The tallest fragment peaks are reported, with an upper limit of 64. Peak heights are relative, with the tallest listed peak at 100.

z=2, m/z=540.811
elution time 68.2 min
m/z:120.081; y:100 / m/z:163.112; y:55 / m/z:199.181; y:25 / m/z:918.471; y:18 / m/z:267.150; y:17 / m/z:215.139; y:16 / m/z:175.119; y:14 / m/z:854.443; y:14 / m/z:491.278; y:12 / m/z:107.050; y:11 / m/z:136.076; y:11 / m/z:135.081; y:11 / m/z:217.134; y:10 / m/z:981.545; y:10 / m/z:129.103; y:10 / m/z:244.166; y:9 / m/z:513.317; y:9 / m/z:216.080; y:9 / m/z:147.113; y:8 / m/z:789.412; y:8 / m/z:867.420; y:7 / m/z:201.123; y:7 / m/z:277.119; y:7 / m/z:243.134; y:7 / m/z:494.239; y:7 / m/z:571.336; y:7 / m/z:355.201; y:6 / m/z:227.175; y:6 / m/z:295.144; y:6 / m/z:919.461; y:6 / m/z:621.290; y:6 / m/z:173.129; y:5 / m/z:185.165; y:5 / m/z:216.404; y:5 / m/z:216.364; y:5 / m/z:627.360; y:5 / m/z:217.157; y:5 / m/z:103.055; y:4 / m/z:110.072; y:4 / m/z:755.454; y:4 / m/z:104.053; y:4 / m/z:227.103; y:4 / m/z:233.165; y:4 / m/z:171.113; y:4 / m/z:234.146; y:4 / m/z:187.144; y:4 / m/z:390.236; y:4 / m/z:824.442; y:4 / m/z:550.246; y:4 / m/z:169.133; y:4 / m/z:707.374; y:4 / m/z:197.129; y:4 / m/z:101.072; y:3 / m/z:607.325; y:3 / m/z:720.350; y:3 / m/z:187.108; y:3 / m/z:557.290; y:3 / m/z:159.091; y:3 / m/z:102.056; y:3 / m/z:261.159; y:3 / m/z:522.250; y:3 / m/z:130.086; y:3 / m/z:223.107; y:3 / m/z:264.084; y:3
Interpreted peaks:
  147.113 y_1 +K
  234.146 y_2 +S
  390.236 y_4 +GV
  707.374 y_7 +SMV
  854.443 y_8 +F
  227.175 b_2 +II
  129.103 y_1-18
  130.086 y_1-17
  199.181 a_2
  104.053 imm(M)
  120.081 imm(F)
Peptide: IIFSMVGVSK, very high, 99%
Modified residues: none
Backbone bonds with an ion: 5 of 9
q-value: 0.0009
Observed mass: 1079.607 Da
Probable second peptide in the scan: FFEITPEKNPQLR/3 at m/z 540.29, with y_1 175.119, b_2 295.144, y_4 513.317, y_5 627.360, y_6 755.454, y_8 981.545

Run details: Enzyme: trypsin. Precursor fragmentation: HCD.